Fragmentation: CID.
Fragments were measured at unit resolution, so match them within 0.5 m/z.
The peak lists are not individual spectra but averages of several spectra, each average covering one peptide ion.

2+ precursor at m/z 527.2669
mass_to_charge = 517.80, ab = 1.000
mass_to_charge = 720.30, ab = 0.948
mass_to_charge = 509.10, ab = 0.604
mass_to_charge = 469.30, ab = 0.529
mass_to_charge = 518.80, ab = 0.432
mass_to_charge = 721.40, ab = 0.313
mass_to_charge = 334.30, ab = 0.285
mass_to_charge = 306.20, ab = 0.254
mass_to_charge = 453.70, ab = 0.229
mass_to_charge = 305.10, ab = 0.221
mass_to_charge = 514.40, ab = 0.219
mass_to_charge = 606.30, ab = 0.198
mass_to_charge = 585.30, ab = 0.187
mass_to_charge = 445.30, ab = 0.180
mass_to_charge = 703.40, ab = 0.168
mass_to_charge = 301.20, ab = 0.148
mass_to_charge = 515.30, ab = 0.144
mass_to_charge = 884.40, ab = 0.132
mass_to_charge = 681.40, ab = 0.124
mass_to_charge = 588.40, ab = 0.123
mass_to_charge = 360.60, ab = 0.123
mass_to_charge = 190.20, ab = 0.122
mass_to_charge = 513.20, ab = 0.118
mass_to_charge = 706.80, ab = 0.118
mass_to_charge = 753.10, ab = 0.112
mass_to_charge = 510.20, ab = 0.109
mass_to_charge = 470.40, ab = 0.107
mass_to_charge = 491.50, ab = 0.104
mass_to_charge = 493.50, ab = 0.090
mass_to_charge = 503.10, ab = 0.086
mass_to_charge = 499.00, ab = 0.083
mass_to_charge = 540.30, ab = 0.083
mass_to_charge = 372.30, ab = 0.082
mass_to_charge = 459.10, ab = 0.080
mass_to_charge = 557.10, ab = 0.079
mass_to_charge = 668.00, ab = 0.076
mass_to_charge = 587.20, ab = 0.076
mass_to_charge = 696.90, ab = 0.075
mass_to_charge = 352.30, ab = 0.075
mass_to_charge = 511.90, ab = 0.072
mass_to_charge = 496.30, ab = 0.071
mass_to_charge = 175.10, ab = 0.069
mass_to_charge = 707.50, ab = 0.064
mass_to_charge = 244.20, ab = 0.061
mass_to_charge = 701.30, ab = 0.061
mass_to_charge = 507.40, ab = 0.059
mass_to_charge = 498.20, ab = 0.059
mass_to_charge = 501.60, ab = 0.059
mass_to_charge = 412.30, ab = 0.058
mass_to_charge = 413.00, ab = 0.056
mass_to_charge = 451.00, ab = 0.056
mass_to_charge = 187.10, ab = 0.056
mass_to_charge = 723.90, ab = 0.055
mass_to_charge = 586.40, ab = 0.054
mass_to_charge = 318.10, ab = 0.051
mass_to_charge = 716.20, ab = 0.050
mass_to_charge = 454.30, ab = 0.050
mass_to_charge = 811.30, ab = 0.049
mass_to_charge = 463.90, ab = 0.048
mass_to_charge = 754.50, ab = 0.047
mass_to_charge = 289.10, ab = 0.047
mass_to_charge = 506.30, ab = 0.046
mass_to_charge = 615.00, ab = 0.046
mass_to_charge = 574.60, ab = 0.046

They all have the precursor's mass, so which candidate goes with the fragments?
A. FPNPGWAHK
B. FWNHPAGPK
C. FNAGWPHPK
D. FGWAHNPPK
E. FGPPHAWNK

Option B.

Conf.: very high
Peak identities: 244.20: y2 +PK | 301.20: y3 +G | 372.30: y4 +A | 469.30: y5 +P | 606.30: y6 +H | 720.30: y7 +N | 453.70: y8^2+ +W | 334.30: b2 +FW | 585.30: b4 +NH | 703.40: y7-NH3 | 306.20: a2 | 517.80: precursor-H2O^2+ | 470.40: y5 M+1 | 586.40: b4 M+1 | 721.40: y7 M+1